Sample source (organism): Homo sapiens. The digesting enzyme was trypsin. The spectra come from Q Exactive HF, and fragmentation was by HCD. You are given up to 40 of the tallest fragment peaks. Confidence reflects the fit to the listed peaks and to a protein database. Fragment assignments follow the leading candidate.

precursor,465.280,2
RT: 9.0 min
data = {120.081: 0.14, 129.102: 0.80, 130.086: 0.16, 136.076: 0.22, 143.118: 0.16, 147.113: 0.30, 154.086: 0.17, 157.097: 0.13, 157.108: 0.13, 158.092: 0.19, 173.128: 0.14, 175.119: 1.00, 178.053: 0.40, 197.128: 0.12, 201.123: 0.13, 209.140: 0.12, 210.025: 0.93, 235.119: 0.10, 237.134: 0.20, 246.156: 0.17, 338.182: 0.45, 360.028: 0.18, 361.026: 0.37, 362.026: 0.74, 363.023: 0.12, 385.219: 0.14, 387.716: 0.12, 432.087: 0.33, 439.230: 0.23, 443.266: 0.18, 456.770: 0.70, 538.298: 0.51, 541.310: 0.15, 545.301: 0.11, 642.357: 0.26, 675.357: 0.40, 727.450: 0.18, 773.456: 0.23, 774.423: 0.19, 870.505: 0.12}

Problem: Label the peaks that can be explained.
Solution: 175.119 = y1 | 773.456 = y7 | 541.310 = b5 | 642.357 = b6 | 157.108 = y1-H2O | 158.092 = y1-NH3 | 456.770 = precursor-NH3^2

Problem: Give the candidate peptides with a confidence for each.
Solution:
- RGEVVTIR, probability 99%

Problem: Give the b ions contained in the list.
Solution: b5 and b6.

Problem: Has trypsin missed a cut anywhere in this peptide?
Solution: 1, C-terminal to R1.

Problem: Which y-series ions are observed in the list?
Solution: y1 and y7.